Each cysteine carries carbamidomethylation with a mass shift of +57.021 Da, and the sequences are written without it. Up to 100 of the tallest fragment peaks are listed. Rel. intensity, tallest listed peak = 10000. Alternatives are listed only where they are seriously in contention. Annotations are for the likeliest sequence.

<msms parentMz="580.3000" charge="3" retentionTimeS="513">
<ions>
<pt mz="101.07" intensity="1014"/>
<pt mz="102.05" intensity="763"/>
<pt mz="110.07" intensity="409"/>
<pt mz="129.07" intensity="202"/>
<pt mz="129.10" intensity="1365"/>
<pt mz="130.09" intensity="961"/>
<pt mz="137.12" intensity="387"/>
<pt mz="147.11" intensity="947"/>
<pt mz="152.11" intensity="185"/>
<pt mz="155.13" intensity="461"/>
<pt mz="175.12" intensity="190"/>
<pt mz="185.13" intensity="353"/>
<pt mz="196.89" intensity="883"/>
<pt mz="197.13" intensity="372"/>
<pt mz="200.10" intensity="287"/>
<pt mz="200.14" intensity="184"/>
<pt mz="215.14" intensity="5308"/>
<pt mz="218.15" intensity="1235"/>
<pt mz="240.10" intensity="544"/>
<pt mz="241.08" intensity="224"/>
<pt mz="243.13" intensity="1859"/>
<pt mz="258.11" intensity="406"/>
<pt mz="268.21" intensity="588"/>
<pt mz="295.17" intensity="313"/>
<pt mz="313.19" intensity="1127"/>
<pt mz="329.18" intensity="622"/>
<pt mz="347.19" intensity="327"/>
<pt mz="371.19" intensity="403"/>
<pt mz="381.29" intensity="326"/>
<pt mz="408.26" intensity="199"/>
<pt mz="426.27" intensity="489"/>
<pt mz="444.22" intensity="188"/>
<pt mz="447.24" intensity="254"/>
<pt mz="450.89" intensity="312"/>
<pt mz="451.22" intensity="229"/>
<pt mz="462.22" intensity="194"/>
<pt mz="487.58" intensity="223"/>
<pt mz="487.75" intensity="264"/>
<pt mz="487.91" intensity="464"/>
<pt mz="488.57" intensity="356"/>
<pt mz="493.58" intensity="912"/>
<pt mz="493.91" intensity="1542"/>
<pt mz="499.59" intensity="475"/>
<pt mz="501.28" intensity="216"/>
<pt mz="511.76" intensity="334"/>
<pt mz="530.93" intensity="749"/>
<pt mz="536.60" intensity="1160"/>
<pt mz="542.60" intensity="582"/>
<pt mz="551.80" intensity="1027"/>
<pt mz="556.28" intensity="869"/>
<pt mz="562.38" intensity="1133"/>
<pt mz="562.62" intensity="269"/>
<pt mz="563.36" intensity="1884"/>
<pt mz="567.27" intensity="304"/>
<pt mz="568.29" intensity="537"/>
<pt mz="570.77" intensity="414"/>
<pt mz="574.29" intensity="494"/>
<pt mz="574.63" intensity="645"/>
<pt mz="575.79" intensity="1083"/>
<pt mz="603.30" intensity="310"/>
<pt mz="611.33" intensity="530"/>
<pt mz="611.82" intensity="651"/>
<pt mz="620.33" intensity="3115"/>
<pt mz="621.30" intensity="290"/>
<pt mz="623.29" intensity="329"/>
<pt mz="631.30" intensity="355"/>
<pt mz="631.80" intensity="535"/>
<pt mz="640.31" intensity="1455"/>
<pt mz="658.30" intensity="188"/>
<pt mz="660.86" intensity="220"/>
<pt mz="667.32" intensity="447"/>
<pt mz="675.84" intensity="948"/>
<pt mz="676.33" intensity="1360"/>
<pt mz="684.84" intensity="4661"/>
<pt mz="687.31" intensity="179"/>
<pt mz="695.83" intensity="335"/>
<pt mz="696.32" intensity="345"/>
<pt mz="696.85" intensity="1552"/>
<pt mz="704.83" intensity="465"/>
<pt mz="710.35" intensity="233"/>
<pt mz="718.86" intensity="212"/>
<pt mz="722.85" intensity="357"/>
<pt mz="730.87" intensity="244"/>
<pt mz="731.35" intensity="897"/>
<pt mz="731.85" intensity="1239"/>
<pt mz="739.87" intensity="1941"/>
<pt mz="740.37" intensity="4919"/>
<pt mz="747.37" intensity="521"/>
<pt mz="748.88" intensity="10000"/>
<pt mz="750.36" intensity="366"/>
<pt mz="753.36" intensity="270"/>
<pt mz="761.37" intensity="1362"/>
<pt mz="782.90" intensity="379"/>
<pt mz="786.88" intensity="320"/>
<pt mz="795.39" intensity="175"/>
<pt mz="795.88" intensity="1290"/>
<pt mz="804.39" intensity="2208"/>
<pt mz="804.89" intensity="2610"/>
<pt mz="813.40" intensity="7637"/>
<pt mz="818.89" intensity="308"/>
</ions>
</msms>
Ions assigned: 147.11: y1 +K, 218.15: y2 +A, 347.19: y3 +E, 462.22: y4 +D, 501.28: y8^2, 551.80: y9^2 +T, 620.33: y10^2 +H, 748.88: y12^2 +QE, 499.59: y12^3, 813.40: y13^2 +E, 542.60: y13^3, 243.13: b2 +LE, 371.19: b3 +Q, 696.85: b11^2, 761.37: b12^2 +E, 129.10: y1-H2O, 130.09: y1-NH3, 200.14: y2-H2O, 329.18: y3-H2O, 611.33: y10-H2O^2, 611.82: y10-NH3^2, 675.84: y11-H2O^2, 739.87: y12-H2O^2, 740.37: y12-NH3^2, 804.39: y13-H2O^2, 804.89: y13-NH3^2, 215.14: a2, 574.29: parent-H2O^3, 574.63: parent-NH3^3, 240.10: int EQ-H2O, 258.11: int EQ, 101.07: Q immonium, 102.05: E immonium, 110.07: H immonium
ID: LEQEHTNRLRDEAK
Estimated probability: 0.90
Precursor error: +1.4 ppm | From protein: STE20-like serine/threonine-protein kinase (SLK, Q9H2G2) | Position in protein: 892-905 | Taxon: Homo sapiens | Measured neutral mass: 1737.878 Da | Order not fixed by the main ion series: N7-R10

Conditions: The specimen is from Homo sapiens. Sample conditions: strain: HEK293; material: cells; extract: total proteome; method: SILAC labelling; fraction: 10. Enzymatic digestion was performed using trypsin. The method of fragmentation was HCD.